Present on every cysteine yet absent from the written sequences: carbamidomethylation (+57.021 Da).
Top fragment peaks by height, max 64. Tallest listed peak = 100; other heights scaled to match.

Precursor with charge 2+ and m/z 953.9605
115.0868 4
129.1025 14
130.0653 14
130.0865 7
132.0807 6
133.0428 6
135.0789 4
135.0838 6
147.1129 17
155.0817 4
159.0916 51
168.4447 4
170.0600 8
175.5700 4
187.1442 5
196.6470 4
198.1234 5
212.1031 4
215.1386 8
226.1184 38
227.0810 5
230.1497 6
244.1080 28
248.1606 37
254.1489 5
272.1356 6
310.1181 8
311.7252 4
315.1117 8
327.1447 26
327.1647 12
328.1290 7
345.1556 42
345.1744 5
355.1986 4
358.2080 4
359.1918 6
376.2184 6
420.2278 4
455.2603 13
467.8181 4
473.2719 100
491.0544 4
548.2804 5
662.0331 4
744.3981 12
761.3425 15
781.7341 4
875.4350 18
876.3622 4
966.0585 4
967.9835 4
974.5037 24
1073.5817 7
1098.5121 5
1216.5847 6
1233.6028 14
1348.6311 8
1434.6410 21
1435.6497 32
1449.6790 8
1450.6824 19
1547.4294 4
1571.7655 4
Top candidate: WGTLTDCVVMRDPQTK
Confidence: confident
Elemental formula: C81H131N23O26S2; Theoretical neutral mass: 1905.9077 Da; Precursor mass error: -0.7 ppm; Matched intensity: 75%; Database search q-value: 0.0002
Peak labels:
m/z 147.1129: y1
m/z 248.1606: y2
m/z 376.2184: y3
m/z 473.2719: y4
m/z 744.3981: y6
m/z 875.4350: y7
m/z 974.5037: y8
m/z 1073.5817: y9
m/z 1233.6028: y10
m/z 1348.6311: y11
m/z 1449.6790: y12
m/z 244.1080: b2
m/z 345.1556: b3
m/z 1434.6410: b12
m/z 129.1025: y1-H2O
m/z 130.0865: y1-NH3
m/z 230.1497: y2-H2O
m/z 358.2080: y3-H2O
m/z 359.1918: y3-NH3
m/z 455.2603: y4-H2O
m/z 1216.5847: y10-NH3
m/z 327.1447: b3-H2O
m/z 187.1442: int(TL-CO)
m/z 198.1234: int(PQ-CO)
m/z 215.1386: int(TL)
m/z 226.1184: int(PQ)
m/z 272.1356: int(RD)
m/z 327.1647: int(PQT)
m/z 133.0428: imm. C(cam)
m/z 159.0916: imm. W
m/z 1435.6497: b12 isotope

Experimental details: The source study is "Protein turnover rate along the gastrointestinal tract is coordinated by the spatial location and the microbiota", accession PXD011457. Sample: Mus musculus. Cleaved with trypsin. How were the ions fragmented? By HCD.